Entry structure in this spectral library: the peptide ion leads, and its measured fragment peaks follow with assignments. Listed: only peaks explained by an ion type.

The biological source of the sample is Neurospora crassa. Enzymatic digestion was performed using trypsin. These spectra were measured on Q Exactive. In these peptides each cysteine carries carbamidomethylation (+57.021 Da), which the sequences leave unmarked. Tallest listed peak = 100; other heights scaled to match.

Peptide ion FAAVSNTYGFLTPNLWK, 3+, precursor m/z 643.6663
BEGIN PEAKS
120.081 / 100% [F immonium]
129.103 / 16% [y1-H2O]
130.086 / 8% [y1-NH3]
136.076 / 71% [Y immonium]
143.118 / 10% [internal AV-CO]
147.113 / 10% [y1]
159.092 / 8% [W immonium]
171.113 / 9% [internal AV]
187.144 / 5% [internal LT-CO]
191.118 / 16% [a2]
197.129 / 4% [internal LT-H2O]
212.103 / 18% [internal PN]
215.139 / 6% [internal LT]
219.113 / 21% [b2]
285.120 / 4% [internal SNT-H2O]
290.151 / 12% [b3]
303.131 / 4% [internal SNT]
325.187 / 17% [internal PNL]
329.188 / 5% [y5 2+]
333.193 / 10% [y2]
426.235 / 5% [internal LTPN]
446.277 / 5% [y3]
657.375 / 23% [y5]
758.423 / 11% [y6]
871.499 / 5% [y7]
1075.588 / 6% [y9]
END PEAKS
Match confidence: 0.99